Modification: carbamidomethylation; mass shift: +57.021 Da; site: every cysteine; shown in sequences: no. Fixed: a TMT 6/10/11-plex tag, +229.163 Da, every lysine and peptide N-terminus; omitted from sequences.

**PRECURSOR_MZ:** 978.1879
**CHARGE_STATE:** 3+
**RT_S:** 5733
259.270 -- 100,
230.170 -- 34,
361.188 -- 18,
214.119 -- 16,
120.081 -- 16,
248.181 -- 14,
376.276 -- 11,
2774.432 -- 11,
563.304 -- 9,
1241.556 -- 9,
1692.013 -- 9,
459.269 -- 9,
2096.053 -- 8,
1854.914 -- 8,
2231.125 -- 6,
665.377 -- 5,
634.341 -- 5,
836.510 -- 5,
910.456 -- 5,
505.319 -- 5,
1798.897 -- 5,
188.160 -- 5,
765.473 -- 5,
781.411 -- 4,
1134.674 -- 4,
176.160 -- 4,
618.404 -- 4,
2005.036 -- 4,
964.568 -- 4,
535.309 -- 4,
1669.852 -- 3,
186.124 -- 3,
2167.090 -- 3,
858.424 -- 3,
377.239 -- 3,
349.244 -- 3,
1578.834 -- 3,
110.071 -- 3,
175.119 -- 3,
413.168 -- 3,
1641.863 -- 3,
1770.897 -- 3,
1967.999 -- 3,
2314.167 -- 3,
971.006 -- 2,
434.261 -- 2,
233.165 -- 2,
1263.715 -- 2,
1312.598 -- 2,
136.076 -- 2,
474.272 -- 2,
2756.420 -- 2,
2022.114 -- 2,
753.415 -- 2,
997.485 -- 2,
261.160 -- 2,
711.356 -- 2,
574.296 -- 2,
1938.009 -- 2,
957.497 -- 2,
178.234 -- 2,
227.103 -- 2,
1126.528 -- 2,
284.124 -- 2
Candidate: FGEAFESEDAKEGIQAFLEK
Match confidence: 0.99
Lower-ranked matches: none
Calculated mass: 2931.5474 Da
Error: -1.9 ppm
From protein: Probable enoyl-CoA hydratase (fadB, P94549)
Residues: 231-250
Protein's organism: Bacillus subtilis
Neutral mass: 2931.542 Da
Order taken from the database: G13-I14
Annotated peaks: immonium F at 120.081; intact tag at 230.170; a1+ at 349.244; y1+ at 376.276; b1+ at 377.239; b2+ at 434.261; y6-NH3++ at 474.272; y2+ at 505.319; a3+ at 535.309; b3+ at 563.304; y3+ at 618.404; b4+ at 634.341; a5+ at 753.415; y4+ at 765.473; b5+ at 781.411; y5+ at 836.510; b6+ at 910.456; y6+ at 964.568; b7+ at 997.485; b8+ at 1126.528; y8+ at 1134.674; b9+ at 1241.556; y9+ at 1263.715; b10+ at 1312.598; a11+ at 1641.863; b11+ at 1669.852; y11+ at 1692.013; a12+ at 1770.897; b12+ at 1798.897

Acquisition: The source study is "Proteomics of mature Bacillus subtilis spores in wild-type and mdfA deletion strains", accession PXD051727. The sample material stems from Bacillus subtilis PY79. Recorded for this sample: strain: PY79; material: mature spores; extract: high pH reversed-phase peptide fraction; fraction: 5. The enzyme used for digestion was trypsin. Instrument for these spectra: Orbitrap Fusion.